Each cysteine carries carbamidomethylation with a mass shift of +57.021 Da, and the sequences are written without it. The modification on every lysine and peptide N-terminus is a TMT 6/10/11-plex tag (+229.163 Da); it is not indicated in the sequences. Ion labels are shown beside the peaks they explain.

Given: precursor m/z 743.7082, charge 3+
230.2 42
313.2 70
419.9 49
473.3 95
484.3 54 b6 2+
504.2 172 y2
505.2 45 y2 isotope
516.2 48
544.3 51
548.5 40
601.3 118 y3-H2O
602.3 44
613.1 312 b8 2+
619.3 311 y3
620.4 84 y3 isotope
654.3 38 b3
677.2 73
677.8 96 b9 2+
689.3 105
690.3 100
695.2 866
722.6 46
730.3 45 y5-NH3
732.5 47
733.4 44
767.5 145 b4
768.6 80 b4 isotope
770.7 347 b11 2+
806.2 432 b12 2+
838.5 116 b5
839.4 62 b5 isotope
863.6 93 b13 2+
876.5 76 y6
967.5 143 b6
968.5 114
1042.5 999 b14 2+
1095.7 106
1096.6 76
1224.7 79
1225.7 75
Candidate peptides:
1) YFNIAEQ[+0.9840]EQEGADKQ [50%]
2) YFNIAEQEQ[+0.9840]EGADKQ [45%]
The doubt is over which residue is modified.
Neutral mass: 2228.103 Da

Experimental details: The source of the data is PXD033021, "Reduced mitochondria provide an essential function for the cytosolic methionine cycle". The sample material stems from Paratrimastix pyriformis. Conditions of this sample: material: cells; tmt channels: differential centrifugation subcellular fractions (LOPIT). The peptides result from digestion with trypsin. Acquired on Orbitrap Fusion with CID. Fragment m/z values are accurate only to about 0.5.